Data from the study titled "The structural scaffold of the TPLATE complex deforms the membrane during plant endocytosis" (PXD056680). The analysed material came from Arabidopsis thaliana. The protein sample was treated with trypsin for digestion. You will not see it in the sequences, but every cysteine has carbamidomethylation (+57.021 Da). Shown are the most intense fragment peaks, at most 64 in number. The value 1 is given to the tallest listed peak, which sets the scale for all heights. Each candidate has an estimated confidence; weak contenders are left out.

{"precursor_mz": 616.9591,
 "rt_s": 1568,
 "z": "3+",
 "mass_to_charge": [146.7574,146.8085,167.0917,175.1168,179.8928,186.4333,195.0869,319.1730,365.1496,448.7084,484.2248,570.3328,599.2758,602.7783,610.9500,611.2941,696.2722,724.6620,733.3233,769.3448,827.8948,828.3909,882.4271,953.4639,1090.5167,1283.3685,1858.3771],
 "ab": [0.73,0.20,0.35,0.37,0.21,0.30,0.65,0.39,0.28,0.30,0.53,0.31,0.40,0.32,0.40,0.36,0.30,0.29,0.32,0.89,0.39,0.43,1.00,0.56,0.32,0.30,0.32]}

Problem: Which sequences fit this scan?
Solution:
1. GHTSYVNHAIFTSDGSR (0.99)

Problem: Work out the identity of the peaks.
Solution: 175.1168 y1, 319.1730 y3, 769.3448 y7, 882.4271 y8, 953.4639 y9, 1090.5167 y10, 602.7783 y11++, 827.8948 y15++, 195.0869 b2, 448.7084 b8++, 484.2248 b9++, 365.1496 b4-H2O, 167.0917 a2, 610.9500 p-H2O+++, 611.2941 p-NH3+++, 828.3909 y15++ iso1

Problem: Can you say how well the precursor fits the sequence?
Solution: Expected m/z 616.9590; deviation +0.2 ppm.